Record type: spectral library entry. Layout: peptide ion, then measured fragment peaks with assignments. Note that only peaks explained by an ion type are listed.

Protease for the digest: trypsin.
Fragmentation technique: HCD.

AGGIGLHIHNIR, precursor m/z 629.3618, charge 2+
```
110.070;83 imm(H)
175.118;307 y1
186.087;156 b3
271.175;317 y2-NH3
308.173;86 int GLH
328.197;215 a5
356.194;142 b5
395.229;443 y6++
402.242;225 y3
480.279;487 y8++
539.306;999 y4
565.330;236 y10++
578.344;200 a7
593.845;275 y11++
606.336;379 b7
620.358;320 parent-H2O++
652.391;734 y5
719.418;255 b8
789.446;791 y6
856.482;118 b9
902.533;187 y7
959.553;738 y8
```
Match probability: 0.99

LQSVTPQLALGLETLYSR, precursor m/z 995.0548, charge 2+
```
175.118;20 y1
187.107;34 int SV
198.087;23 int QS-H2O
214.156;26 a2
215.139;23 int TL
216.098;23 int QS
225.123;61 b2-NH3
226.118;89 int PQ
242.149;259 b2
245.127;32 y2-NH3
262.151;40 y2
270.145;28 int SVT-H2O
288.155;75 int SVT
311.171;176 b3-H2O
329.182;125 b3
339.204;55 int PQL
410.239;130 b4-H2O
425.214;45 y3
511.286;62 b5-H2O
523.324;22 int PQLAL
529.296;48 b5
538.294;23 y4
580.344;20 int PQLALG
639.344;81 y5
730.907;64 y13++
768.387;69 y6
781.433;19 y14++
881.469;48 y7
938.497;254 y8
1051.578;195 y9
1122.615;250 y10
1235.697;130 y11
1346.728;23 y12-NH3
1363.766;38 y12
1364.770;47 y12 M+1
1442.778;21 y13-H2O
1443.780;41 y13-NH3
1460.811;999 y13
1561.854;249 y14
1660.944;44 y15
1747.939;110 y16
```
Match probability: 0.99